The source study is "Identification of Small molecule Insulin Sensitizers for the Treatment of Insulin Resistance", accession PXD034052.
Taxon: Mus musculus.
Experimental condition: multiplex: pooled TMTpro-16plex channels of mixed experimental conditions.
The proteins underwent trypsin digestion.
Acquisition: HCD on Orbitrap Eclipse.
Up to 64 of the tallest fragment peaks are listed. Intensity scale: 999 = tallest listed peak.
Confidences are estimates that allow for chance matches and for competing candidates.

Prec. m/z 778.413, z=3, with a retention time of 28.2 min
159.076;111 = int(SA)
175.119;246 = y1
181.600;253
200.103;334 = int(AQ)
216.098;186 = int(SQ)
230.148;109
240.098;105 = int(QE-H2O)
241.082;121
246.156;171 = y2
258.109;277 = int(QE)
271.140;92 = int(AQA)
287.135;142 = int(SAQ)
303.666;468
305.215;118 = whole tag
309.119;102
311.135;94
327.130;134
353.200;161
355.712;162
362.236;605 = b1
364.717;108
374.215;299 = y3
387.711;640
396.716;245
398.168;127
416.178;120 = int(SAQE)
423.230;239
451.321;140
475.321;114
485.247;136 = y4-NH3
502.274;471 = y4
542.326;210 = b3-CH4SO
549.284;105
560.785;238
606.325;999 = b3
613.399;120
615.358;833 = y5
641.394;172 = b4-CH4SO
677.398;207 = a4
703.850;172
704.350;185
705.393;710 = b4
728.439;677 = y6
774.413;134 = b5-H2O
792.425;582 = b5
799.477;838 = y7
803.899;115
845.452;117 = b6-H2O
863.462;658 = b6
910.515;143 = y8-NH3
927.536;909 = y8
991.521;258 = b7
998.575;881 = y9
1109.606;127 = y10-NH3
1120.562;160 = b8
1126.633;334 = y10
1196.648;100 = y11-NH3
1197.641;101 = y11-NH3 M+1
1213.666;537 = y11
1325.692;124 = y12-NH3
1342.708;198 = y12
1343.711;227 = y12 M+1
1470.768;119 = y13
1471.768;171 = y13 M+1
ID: [TMTpro]-GPM[Oxidation]VSAQESQAQAILQQAR
Posterior probability: 99%
Other contenders: none found
Molecular formula: C91[13C]7H166N28[15N]2O33S; Backbone bonds with an ion: 17 of 18; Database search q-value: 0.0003; Protein match: Collagen alpha-1(V) chain (Col5a1, O88207); Protein positions: 536-554; Measured neutral mass: 2332.217 Da; Residues whose order the peaks leave open: P2-M3